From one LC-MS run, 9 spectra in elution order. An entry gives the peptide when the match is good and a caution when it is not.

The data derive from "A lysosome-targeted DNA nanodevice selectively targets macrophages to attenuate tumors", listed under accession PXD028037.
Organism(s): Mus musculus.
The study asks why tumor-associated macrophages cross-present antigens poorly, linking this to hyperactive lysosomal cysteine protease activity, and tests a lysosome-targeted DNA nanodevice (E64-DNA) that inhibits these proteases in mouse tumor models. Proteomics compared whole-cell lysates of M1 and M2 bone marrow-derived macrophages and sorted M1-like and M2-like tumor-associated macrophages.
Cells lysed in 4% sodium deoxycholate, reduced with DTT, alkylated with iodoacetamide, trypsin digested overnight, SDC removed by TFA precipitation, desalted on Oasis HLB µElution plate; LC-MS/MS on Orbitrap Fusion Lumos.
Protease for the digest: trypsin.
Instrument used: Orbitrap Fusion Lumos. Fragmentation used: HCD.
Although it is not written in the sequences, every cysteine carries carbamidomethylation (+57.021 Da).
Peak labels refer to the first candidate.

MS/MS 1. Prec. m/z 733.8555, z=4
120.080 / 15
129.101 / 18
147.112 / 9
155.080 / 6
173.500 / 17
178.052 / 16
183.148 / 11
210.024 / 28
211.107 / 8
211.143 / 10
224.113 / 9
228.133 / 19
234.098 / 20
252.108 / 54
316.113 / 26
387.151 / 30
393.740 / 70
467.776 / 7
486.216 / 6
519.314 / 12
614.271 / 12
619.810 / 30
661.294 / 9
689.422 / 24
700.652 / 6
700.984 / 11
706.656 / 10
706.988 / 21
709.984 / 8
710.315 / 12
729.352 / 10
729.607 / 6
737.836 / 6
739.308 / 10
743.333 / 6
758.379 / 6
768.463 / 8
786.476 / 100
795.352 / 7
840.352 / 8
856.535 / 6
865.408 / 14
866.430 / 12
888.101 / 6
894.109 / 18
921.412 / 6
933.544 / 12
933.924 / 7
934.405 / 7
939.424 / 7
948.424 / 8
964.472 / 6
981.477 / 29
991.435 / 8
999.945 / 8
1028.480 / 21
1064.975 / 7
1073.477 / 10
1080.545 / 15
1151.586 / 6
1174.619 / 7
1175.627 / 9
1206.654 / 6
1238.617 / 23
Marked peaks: none made
Proposed sequence: no confident match
Seems to contain ions of: GGHPSSSETKEEQNKEDGTFPGLTGTLK (4+, m/z 733.61): 147.112 (y1) | 252.108 (b3) | 519.314 (y5) | 689.422 (y7) | 786.476 (y8) | 840.352 (b9) | 933.544 (y9)

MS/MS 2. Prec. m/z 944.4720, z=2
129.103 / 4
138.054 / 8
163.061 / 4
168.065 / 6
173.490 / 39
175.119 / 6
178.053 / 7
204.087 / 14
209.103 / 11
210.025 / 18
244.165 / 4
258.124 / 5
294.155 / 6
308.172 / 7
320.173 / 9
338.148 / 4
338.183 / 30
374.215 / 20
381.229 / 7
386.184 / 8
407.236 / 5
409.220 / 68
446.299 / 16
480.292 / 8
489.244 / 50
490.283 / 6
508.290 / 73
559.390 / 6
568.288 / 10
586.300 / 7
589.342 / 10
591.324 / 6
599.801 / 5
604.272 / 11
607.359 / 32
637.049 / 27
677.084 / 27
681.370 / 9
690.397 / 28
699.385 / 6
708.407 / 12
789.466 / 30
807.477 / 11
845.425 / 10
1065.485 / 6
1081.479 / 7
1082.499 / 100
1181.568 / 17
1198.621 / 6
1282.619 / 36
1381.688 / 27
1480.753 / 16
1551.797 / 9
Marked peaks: none made
Proposed sequence: no peptide assigned

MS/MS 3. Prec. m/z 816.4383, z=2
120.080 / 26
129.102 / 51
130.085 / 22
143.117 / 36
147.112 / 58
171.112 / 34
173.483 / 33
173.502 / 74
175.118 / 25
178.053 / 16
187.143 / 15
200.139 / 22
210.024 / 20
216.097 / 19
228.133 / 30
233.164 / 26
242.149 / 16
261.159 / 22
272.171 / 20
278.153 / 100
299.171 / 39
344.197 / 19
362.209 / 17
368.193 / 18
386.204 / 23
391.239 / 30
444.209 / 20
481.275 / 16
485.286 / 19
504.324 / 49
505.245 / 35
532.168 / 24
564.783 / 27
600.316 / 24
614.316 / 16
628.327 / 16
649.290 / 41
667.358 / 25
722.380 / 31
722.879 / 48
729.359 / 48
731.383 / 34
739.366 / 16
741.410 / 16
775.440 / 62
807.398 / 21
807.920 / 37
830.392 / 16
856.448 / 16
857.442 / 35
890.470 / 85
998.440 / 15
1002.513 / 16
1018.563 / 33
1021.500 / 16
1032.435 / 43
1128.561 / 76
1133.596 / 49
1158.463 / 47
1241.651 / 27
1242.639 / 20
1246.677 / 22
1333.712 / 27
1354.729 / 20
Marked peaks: 147.112 (y1 +K) | 278.153 (y2 +M) | 391.239 (y3 +I) | 200.139 (b2 +AK) | 1241.651 (b11) | 1354.729 (b12 +I) | 129.102 (y1-18) | 130.085 (y1-17) | 807.920 (p-17(2+))
Proposed sequence: AKEKLENDIAEIMK
Confidence: 35%
Also possible: nothing close

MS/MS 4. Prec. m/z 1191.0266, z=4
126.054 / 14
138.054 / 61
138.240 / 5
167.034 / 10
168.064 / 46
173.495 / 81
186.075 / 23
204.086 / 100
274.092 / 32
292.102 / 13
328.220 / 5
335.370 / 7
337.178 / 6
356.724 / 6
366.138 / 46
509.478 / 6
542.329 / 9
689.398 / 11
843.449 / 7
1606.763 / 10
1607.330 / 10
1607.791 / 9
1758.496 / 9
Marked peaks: none made
Proposed sequence: no confident match

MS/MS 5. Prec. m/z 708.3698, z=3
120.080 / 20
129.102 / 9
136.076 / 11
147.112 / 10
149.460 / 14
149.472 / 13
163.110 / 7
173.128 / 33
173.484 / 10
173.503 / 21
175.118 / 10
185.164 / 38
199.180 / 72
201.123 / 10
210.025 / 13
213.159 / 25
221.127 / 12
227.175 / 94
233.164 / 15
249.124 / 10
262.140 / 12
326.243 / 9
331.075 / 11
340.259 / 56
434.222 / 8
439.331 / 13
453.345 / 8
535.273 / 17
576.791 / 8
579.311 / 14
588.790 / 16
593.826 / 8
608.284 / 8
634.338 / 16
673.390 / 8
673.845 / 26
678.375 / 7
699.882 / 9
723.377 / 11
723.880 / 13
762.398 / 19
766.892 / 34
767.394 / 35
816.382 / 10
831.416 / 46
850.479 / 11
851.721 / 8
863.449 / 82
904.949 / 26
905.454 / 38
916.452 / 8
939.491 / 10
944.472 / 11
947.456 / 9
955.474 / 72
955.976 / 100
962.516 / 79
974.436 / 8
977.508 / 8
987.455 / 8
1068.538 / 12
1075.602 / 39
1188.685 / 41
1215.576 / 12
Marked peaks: none made
Proposed sequence: unassigned

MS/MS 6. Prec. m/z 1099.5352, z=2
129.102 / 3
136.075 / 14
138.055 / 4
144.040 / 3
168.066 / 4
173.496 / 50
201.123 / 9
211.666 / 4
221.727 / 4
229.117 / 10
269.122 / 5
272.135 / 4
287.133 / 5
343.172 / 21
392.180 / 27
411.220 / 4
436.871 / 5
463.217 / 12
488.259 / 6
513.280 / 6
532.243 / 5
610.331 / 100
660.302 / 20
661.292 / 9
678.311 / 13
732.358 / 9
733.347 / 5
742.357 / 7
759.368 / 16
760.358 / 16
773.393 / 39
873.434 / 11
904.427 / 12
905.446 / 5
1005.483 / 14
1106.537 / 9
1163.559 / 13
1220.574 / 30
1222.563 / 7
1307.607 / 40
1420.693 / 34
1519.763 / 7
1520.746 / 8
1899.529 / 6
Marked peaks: none made
Proposed sequence: no reliable match

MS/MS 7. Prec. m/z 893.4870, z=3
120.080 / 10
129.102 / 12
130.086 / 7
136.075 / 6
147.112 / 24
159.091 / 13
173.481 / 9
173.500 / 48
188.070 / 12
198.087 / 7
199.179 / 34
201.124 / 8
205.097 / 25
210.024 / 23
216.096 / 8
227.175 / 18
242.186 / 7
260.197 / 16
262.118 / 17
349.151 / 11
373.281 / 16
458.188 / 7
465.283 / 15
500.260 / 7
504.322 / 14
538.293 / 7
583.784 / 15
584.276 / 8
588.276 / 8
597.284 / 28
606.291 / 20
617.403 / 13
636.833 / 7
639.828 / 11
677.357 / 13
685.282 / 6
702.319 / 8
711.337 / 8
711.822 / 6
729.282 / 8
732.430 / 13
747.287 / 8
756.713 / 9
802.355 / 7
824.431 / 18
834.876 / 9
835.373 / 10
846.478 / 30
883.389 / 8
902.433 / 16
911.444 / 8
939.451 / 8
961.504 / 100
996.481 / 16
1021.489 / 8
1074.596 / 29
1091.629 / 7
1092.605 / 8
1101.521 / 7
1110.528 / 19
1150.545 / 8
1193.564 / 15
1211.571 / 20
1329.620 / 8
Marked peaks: none made
Proposed sequence: no peptide assigned

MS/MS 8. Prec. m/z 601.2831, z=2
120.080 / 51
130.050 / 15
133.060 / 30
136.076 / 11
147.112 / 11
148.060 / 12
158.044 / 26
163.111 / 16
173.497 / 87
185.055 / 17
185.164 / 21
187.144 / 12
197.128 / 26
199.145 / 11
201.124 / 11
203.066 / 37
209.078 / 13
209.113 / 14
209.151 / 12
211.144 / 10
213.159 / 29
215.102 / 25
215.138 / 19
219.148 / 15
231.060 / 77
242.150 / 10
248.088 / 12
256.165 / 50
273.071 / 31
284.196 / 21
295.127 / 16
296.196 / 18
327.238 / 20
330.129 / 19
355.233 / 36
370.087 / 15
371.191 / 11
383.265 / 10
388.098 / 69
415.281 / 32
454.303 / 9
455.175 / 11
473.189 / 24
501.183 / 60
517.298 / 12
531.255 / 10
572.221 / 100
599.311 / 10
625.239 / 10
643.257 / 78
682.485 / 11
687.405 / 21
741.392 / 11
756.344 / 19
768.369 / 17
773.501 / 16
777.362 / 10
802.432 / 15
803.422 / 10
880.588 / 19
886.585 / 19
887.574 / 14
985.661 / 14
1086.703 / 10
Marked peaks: none made
Proposed sequence: unassigned

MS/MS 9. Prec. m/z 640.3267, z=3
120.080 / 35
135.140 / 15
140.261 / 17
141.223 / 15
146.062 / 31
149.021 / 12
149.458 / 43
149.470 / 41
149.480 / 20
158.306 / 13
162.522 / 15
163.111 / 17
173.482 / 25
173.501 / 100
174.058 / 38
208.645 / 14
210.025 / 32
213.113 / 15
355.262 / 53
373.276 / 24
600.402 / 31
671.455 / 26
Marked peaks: none made
Proposed sequence: unassigned